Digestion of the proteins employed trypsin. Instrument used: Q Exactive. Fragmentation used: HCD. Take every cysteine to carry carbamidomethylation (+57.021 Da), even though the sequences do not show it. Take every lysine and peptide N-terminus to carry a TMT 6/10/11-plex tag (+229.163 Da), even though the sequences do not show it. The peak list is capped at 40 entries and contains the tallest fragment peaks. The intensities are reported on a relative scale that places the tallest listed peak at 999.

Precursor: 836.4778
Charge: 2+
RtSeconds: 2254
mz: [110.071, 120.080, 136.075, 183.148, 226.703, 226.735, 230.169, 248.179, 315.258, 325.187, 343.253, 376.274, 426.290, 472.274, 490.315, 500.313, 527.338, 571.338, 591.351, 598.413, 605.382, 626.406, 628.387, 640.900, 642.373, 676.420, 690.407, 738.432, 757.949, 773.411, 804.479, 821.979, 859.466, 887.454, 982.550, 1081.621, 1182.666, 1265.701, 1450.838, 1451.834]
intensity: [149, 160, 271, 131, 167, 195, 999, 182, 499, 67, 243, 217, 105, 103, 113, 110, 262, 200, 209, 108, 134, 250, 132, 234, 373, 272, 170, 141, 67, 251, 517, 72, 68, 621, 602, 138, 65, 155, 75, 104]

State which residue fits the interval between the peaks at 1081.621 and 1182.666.
The distance between the peaks is 101.045, which fits the residue mass of threonine (T), 101.048.

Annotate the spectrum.
376.274 y1 +K | 490.315 y2 +N | 738.432 y4 +FT | 982.550 y6 +PF | 343.253 b1 +I | 591.351 b3 +M[+15.9949]T | 690.407 b4 +V | 1081.621 b7 +PFF | 1182.666 b8 +T | 1265.701 y9-CH4SO | 426.290 b2-CH4SO | 472.274 b2-H2O | 527.338 b3-CH4SO | 626.406 b4-CH4SO | 315.258 a1 | 804.479 prec-CH4SO²⁺ | 120.080 imm(F) | 230.169 tag ion

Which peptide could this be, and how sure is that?
IM[+15.9949]TVPFFTNK
Match confidence: very high

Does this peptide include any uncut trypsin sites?
Zero.